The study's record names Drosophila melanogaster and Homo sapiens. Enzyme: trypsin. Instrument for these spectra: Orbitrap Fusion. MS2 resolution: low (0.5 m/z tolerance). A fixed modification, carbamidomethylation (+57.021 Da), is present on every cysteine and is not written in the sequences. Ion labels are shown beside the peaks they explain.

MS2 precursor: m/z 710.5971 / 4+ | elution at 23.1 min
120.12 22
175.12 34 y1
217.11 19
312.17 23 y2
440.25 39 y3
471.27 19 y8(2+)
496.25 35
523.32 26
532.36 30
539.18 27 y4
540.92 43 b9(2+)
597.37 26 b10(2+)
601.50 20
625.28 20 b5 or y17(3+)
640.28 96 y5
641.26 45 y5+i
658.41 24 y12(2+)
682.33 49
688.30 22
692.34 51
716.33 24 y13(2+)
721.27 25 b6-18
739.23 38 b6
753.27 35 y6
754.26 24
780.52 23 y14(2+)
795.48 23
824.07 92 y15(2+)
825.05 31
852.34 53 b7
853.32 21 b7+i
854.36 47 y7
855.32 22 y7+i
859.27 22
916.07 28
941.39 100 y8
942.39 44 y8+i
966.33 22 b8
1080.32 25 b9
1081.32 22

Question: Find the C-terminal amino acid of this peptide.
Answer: Arginine (R)

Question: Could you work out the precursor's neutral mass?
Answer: Subtract 1.00728 from the m/z and multiply the result by 4: 2838.359 Da.

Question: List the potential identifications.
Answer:
1. ELNHMNLNNLSEDSSSISTITVQHR (very strong)